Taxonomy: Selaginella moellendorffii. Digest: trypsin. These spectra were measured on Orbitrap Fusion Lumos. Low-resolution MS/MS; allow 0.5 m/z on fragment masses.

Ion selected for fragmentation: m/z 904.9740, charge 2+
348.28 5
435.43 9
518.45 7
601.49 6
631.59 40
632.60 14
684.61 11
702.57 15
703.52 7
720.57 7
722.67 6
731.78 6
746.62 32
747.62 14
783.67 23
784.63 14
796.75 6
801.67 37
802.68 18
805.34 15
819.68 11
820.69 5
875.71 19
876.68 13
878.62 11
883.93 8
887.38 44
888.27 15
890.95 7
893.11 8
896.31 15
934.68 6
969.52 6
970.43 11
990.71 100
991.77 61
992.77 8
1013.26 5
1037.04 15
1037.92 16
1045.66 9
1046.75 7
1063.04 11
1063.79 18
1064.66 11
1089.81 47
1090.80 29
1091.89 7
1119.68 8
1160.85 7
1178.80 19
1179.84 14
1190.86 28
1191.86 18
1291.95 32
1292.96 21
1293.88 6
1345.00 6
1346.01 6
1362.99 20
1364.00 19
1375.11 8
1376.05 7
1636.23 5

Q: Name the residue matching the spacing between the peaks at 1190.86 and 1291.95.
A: The interval measures 101.09 and matches threonine (T), residue mass 101.05.

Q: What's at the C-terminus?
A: R = arginine.

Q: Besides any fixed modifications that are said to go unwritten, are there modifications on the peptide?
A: No, none to report.

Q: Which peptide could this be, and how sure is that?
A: {"SLFVATTVDEDPVFLR": 0.99}

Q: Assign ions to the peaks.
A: y8 (990.71), y8 13C (991.77), y9 (1089.81), y5 (631.59), b8-H2O (801.67), y6 (746.62), y11 (1291.95), y9 13C (1090.80), y10 (1190.86), y11 13C (1292.96), y12 (1362.99), y7 (875.71), y12 13C (1364.00), b11 (1178.80), b8-H2O 13C (802.68), y10 13C (1191.86), b10 (1063.79), y14^2+ (805.34), b7-H2O (702.57), p-H2O^2+ (896.31), b11 13C (1179.84), y6 13C (747.62), y5 13C (632.60), y7 13C (876.68), b10 13C (1064.66), b8 (819.68), y3 (435.43), b10-H2O (1045.66), b7-H2O 13C (703.52), b7 (720.57), b11-H2O (1160.85), b5 (518.45), b9 (934.68), y12-H2O (1345.00), y13-H2O^2+ (722.67), y13^2+ (731.78), b6-H2O (601.49), y12-H2O 13C (1346.01), b3 (348.28), b8 13C (820.69)

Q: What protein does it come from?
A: Acyl-coenzyme A oxidase (SELMODRAFT_187751, D8TES8), residues 602 to 617 (other genes whose proteins hold it: 1).

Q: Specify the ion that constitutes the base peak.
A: m/z 990.71 is y8: the last 8 residues (DEDPVFLR), charge 1+.

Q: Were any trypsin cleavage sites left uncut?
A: Zero missed sites.